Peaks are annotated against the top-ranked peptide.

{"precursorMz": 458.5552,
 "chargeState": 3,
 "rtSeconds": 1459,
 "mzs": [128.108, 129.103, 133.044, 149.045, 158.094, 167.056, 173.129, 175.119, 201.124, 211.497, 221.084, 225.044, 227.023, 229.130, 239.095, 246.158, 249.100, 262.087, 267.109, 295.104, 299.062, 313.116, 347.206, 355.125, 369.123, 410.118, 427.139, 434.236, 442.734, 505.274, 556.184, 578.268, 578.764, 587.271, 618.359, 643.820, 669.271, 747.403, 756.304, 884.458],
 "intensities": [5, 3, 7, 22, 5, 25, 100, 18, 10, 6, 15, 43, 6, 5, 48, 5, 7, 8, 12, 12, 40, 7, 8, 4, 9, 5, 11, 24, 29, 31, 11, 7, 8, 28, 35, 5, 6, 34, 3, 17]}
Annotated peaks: [(175.119, "y1 +R"), (246.158, "y2 +A"), (347.206, "y3 +T"), (434.236, "y4 +S"), (505.274, "y5 +A"), (618.359, "y6 +L"), (747.403, "y7 +E"), (884.458, "y8 +H"), (442.734, "y8++"), (587.271, "y10++ +C(cam)E"), (643.820, "y11++ +L"), (201.124, "b2 +SL"), (756.304, "b6"), (158.094, "y1-NH3"), (229.130, "y2-NH3"), (578.268, "y10-H2O++"), (578.764, "y10-NH3++"), (173.129, "a2"), (249.100, "internal EH-H2O"), (267.109, "internal EH"), (427.139, "internal C(cam)EH"), (556.184, "internal C(cam)EHE"), (133.044, "immonium C(cam)")]
Hits:
1. SLC(cam)EHELASTAR [secure]
Modifications: carbamidomethylation on C3; Molecular formula: C55H92N18O21S; Monoisotopic mass: 1372.6405 Da; Error: +2.4 ppm; Intensity explained: 61%; Protein match: Phosphoglycerate kinase (pgk, Q9L560); Position in protein: 236-247; Species: Brucella abortus; Order not shown by the fragments: C3-E4

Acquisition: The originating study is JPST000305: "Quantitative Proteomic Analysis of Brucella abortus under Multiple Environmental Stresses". The sample derives from Brucella abortus. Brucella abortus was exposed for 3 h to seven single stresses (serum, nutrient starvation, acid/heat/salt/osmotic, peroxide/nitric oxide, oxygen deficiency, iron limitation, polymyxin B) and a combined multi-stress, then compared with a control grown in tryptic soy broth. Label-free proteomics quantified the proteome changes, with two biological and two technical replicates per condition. Experimental condition: strain: 104-M; material: cells. The proteins underwent trypsin digestion. Source instrument: Q Exactive.